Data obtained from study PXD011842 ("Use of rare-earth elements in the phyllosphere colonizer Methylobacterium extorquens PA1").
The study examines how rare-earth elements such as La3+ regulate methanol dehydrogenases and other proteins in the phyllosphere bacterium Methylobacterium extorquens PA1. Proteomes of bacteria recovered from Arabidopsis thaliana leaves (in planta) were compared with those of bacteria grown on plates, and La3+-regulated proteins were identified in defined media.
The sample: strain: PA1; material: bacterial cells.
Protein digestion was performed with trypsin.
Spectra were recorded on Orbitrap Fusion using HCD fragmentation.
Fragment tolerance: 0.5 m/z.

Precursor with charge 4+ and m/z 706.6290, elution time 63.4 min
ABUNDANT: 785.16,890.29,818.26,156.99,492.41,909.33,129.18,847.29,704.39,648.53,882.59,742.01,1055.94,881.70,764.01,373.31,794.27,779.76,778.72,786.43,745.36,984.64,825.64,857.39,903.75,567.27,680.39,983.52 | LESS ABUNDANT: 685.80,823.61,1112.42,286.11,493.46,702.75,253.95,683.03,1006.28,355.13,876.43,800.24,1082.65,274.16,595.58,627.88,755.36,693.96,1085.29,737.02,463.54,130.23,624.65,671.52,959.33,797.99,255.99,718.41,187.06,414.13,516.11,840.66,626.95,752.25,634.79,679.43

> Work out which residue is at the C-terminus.
It is lysine (K).

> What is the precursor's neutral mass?
First m/z − 1.00728, then × 4: 2822.487 Da.

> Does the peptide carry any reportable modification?
Affirmative: oxidation on M23.

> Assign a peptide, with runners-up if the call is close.
- VGESVEIVGIRPTTTTTVTGVEM(ox)FRK | confident

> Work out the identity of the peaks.
  785.16 y21+++
  890.29 y24+++
  818.26 y22+++
  492.41 y8++ or b10++
  129.18 a2 or y1-H2O
  847.29 y23+++
  704.39 y19+++
  882.59 y7
  742.01 y20+++
  1055.94 y19++
  373.31 b4
  794.27 y14++
  825.64 y6
  983.52 y8
  1112.42 y20++
  286.11 b3
  1006.28 y18++
  1082.65 y9
  671.52 y18+++

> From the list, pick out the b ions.
b3 and b4.

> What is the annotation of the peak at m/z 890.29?
m/z 890.29 corresponds to y24+++, i.e. the last 24 residues (ESVEIVGIRPTTTTTVTGVEMFRK), charge 3+.